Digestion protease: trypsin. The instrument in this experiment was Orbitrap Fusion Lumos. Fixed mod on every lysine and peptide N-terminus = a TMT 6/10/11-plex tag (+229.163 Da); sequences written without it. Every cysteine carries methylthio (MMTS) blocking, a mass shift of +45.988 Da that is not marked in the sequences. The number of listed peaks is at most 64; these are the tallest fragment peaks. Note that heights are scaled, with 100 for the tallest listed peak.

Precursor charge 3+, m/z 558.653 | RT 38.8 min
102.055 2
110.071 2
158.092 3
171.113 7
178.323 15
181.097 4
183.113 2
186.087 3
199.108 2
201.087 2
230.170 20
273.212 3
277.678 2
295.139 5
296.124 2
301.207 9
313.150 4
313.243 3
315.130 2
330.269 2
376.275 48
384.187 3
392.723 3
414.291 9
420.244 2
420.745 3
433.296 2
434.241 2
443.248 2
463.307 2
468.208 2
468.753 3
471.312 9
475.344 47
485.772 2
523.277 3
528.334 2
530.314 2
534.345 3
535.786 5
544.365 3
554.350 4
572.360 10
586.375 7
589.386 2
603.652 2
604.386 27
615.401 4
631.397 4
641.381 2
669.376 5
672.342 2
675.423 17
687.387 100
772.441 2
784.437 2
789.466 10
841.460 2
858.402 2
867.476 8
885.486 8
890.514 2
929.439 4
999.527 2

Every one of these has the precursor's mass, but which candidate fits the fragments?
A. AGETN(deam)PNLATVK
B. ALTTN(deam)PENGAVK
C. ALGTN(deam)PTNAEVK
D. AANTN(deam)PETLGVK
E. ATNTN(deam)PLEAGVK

Answer: C

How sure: 99%
Assigned peaks: 376.275: y1 +K; 475.344: y2 +V; 604.386: y3 +E; 675.423: y4 +A; 789.466: y5 +N; 890.514: y6 +T; 301.207: b1 +A; 414.291: b2 +L; 471.312: b3 +G; 572.360: b4 +T; 687.387: b5 +N(deam); 784.437: b6 +P; 885.486: b7 +T; 999.527: b8 +N; 586.375: y3-H2O; 772.441: y5-NH3; 485.772: y7-NH3^2+; 554.350: b4-H2O; 669.376: b5-H2O; 867.476: b7-H2O; 273.212: a1; 544.365: a4; 158.092: internal NA-CO; 171.113: internal LG; 181.097: internal PT-H2O; 186.087: internal NA; 199.108: internal PT; 201.087: internal AE; 295.139: internal PTN-H2O; 313.150: internal PTN; 315.130: internal NAE; 384.187: internal PTNA; 102.055: imm. E; 230.170: whole tag